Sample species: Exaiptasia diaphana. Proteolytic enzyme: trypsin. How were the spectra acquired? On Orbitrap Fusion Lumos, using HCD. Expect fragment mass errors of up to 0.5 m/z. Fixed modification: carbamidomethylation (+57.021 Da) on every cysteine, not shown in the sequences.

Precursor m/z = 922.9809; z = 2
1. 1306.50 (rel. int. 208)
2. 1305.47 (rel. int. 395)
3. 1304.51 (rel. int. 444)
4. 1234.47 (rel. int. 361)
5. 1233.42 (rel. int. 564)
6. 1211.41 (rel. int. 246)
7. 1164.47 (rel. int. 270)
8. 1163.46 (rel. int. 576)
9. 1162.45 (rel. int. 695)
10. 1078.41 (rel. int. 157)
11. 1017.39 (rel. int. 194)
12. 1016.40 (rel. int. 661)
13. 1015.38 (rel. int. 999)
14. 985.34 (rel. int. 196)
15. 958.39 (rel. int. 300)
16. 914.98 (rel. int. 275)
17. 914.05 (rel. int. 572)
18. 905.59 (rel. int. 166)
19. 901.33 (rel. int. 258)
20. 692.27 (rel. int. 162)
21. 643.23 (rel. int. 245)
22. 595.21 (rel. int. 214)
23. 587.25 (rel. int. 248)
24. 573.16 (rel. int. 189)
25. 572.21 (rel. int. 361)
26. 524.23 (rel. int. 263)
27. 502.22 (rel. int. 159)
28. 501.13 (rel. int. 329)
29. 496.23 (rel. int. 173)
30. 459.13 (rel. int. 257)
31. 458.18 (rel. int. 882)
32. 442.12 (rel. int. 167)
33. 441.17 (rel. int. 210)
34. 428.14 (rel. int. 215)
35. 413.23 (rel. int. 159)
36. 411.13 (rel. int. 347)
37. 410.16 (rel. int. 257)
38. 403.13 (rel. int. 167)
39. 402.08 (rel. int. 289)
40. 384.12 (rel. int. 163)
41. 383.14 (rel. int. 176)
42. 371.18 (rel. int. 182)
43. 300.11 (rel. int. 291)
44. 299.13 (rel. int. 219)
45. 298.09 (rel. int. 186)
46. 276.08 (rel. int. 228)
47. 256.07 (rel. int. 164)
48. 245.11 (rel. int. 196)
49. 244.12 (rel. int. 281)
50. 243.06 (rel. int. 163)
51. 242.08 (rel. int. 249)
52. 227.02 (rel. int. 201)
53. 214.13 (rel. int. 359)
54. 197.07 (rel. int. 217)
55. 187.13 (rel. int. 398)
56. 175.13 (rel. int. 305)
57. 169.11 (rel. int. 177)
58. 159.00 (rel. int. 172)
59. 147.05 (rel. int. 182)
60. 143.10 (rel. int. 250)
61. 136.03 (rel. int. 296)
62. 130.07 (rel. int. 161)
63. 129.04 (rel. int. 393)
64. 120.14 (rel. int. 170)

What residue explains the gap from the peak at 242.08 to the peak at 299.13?
Spacing 57.05 -> glycine (G), residue mass 57.02.

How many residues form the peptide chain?
18 amino acid residues.

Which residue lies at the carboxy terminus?
R (arginine).

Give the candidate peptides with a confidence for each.
* QLGEIAAFGGSNIEPSVR [0.99]

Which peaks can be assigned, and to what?
175.13 y1+ | 214.13 a2+ | 242.08 b2+ | 256.07 y2-H2O+ | 299.13 b3+ | 410.16 b4-H2O+ | 411.13 b4-NH3+ | 428.14 b4+ | 441.17 y4-NH3+ | 458.18 y4+ | 459.13 y4+ 13C | 524.23 b5-NH3+ | 587.25 y5+ | 595.21 b6-NH3+ | 901.33 y8+ | 914.05 parent-H2O++ | 958.39 y9+ | 1015.38 y10+ | 1016.40 y10+ 13C | 1162.45 y11+ | 1163.46 y11+ 13C | 1233.42 y12+ | 1234.47 y12+ 13C | 1304.51 y13+ | 1305.47 y13+ 13C

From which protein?
Dystrophin (A0A913YBN7), residues 2133 to 2150.

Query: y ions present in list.
y1, y4, y5, y8, y9, y10, y11, y12 and y13.